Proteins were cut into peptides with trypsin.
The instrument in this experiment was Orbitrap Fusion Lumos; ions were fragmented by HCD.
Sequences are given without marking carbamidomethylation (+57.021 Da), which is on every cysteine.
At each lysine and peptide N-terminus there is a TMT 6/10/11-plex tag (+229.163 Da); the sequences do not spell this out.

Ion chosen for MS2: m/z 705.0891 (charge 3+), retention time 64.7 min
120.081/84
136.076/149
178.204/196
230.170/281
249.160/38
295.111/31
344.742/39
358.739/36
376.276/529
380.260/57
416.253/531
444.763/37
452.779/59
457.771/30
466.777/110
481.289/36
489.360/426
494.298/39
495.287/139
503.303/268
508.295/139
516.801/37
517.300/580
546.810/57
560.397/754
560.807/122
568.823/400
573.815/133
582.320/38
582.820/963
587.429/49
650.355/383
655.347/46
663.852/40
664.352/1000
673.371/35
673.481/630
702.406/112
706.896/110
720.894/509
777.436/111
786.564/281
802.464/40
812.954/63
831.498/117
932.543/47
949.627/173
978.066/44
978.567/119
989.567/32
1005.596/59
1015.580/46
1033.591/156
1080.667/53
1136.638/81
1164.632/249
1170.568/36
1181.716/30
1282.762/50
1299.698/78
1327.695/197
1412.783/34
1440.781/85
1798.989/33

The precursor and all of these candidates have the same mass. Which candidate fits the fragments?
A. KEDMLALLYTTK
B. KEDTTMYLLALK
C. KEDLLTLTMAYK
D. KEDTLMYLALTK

Answer: B
The number of matched b and y ions is 6 for A, 25 for B, 6 for C and 9 for D.

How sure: 0.99
Fragment matches:
376.276  y1
489.360  y2
560.397  y3
673.481  y4
786.564  y5
949.627  y6
1080.667  y7
1181.716  y8
1282.762  y9
587.429  b1
358.739  b2(2+)
831.498  b3
416.253  b3(2+)
932.543  b4
466.777  b4(2+)
1033.591  b5
517.300  b5(2+)
1164.632  b6
582.820  b6(2+)
1327.695  b7
664.352  b7(2+)
1440.781  b8
720.894  b8(2+)
777.436  b9(2+)
812.954  b10(2+)
457.771  b4-H2O(2+)
1015.580  b5-H2O
508.295  b5-H2O(2+)
573.815  b6-H2O(2+)
655.347  b7-H2O(2+)
1005.596  a5
1136.638  a6
1299.698  a7
1412.783  a8
295.111  MY internal
136.076  immonium Y
230.170  intact tag